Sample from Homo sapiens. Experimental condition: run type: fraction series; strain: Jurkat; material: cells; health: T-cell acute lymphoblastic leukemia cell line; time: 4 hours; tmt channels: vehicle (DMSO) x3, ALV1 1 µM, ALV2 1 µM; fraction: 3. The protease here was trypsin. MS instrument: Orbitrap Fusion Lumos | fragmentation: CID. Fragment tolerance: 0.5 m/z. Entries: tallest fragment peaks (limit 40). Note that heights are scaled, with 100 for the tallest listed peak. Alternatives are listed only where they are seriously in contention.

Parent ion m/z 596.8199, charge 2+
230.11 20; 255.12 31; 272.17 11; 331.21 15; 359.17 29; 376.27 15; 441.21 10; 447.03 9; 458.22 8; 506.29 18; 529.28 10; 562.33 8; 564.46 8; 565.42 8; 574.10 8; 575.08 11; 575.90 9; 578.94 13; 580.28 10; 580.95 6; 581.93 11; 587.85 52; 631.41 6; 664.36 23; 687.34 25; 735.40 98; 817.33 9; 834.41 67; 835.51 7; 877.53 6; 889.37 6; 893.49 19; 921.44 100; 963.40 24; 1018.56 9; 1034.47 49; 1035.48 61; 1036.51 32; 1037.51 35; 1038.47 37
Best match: (tmt)-EFSAAWPR
Reliability: very strong
Alternatives: none
PTMs: a TMT 6/10/11-plex tag on the N-terminus
Elemental formula: C53[13C]4H82N13[15N]O14
Precursor error: +1.1 ppm
Cleavages seen: 6 of 7
Organism: Homo sapiens
Precursor neutral mass: 1191.625 Da
Ion assignments: y2-NH3 255.12; y2 272.17; a1 331.21; b1 359.17; y3-NH3 441.21; y3 458.22; b2 506.29; y4 529.28; a3 565.42; precursor-H2O(2+) 587.85; b4 664.36; y6 687.34; b5 735.40; y7-NH3 817.33; y7 834.41; y7 M+1 835.51; a6 893.49; b6 921.44; b7 1018.56